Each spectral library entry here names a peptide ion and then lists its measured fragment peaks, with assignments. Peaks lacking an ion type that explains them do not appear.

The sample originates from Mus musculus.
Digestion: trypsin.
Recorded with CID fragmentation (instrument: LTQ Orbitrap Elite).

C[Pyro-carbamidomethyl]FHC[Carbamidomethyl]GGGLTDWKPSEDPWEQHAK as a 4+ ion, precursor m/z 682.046
448.226[100] y7^2
915.867[77] b16^2
612.312[22] y5
1088.394[17] b10
662.304[16] y11^2
546.598[10] y13^3
798.391[10] y6
872.318[8] b8
429.162[8] internal PSED
906.861[7] b16-H2O^2
759.238[7] b7
1274.478[7] b11
767.014[6] y20^3 13C
895.444[6] y7
819.396[6] y13^2
483.270[5] y4
876.900[5] y14^2
927.440[5] y15^2
860.362[5] b22^3
858.359[5] b15^2
439.219[4] y7-H2O^2
284.140[4] internal PW
428.142[4] b3
766.678[4] y20^3
505.739[4] y8^2
609.530[4] y21^4
713.336[4] y19^3
618.621[3] y15^3
1403.578[3] b12 13C
836.686[3] b21^3
1402.573[3] b12
588.170[3] b4
964.396[3] b17^2
726.349[3] y12^2
609.780[3] y21^4 13C
749.340[3] internal PWEQHA
594.296[3] y5-H2O
861.387[2] y22^3
973.367[2] b9
487.189[2] b9^2
P(correct): 85%